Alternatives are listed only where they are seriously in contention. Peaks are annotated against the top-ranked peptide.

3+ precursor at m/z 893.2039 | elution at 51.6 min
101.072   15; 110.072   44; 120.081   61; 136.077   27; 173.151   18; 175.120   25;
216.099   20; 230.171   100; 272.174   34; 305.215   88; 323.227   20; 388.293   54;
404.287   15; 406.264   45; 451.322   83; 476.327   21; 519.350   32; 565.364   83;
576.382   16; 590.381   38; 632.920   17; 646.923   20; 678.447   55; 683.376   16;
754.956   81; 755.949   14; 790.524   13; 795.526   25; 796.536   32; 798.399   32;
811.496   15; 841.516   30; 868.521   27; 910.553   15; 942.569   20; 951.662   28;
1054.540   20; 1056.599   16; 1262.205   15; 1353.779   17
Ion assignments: 451.322 (y1) | 565.364 (y2) | 678.447 (y3) | 841.516 (y4) | 942.569 (y5) | 1056.599 (y6) | 406.264 (b1) | 519.350 (b2) | 951.662 (b3) | 476.327 (b3^2) | 590.381 (b5^2) | 646.923 (b6^2) | 754.956 (b8^2) | 811.496 (b9^2) | 868.521 (b10^2) | 216.099 (internal NT) | 136.077 (imm. Y) | 305.215 (intact tag)
Interpretation: (tmtpro)-TIK(tmtpro)PMLTDLNTYLNK(tmtpro)
Confidence: 99%
Theoretical neutral mass: 2676.5706 Da
Mass error: +7.2 ppm
Measured neutral mass: 2676.590 Da

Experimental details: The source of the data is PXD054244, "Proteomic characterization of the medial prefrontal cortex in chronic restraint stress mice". Species sampled: Mus musculus. Conditions of this sample: material: medial prefrontal cortex. Proteins were subjected to digestion with trypsin. Spectra from Orbitrap Fusion Lumos.